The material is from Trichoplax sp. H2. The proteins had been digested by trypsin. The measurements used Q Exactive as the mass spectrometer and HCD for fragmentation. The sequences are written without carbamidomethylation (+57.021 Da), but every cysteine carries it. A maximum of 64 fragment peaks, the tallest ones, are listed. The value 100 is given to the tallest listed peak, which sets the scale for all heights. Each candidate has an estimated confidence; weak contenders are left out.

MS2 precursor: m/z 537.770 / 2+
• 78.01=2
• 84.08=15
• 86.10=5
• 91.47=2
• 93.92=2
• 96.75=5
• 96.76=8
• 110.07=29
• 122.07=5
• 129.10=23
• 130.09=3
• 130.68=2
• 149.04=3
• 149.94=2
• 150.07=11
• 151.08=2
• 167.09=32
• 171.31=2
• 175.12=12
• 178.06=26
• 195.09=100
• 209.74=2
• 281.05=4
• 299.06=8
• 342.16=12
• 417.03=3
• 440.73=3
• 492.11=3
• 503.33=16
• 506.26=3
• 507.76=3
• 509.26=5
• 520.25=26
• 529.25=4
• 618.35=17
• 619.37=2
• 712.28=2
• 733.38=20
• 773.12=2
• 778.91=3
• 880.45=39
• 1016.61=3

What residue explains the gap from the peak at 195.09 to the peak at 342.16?
The distance between the peaks is 147.07, which fits the residue mass of phenylalanine (F), 147.07.

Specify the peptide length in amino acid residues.
9 residues.

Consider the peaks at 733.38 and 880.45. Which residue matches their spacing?
Delta = 147.07; match: phenylalanine (F) (residue mass 147.07).

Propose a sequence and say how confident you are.
GHFDDKVTR (99%)

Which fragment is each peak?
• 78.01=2 [none]
• 84.08=15 [immonium K-NH3]
• 86.10=5 [none]
• 91.47=2 [none]
• 93.92=2 [none]
• 96.75=5 [none]
• 96.76=8 [none]
• 110.07=29 [immonium H]
• 122.07=5 [none]
• 129.10=23 [none]
• 130.09=3 [none]
• 130.68=2 [none]
• 149.04=3 [none]
• 149.94=2 [none]
• 150.07=11 [none]
• 151.08=2 [none]
• 167.09=32 [a2]
• 171.31=2 [none]
• 175.12=12 [y1]
• 178.06=26 [none]
• 195.09=100 [b2]
• 209.74=2 [none]
• 281.05=4 [none]
• 299.06=8 [none]
• 342.16=12 [b3]
• 417.03=3 [none]
• 440.73=3 [y7²⁺]
• 492.11=3 [none]
• 503.33=16 [y4]
• 506.26=3 [none]
• 507.76=3 [none]
• 509.26=5 [y8²⁺]
• 520.25=26 [none]
• 529.25=4 [precursor-NH3²⁺]
• 618.35=17 [y5]
• 619.37=2 [none]
• 712.28=2 [none]
• 733.38=20 [y6]
• 773.12=2 [none]
• 778.91=3 [none]
• 880.45=39 [y7]
• 1016.61=3 [none]

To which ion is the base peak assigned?
The peak at m/z 195.09 comes from b2, that is, the first 2 residues (GH), charge 1+.

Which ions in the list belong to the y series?
y1, y4, y5, y6, y7 and y8.

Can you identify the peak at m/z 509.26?
Assignment for m/z 509.26: y8²⁺, i.e. the last 8 residues (HFDDKVTR), charge 2+.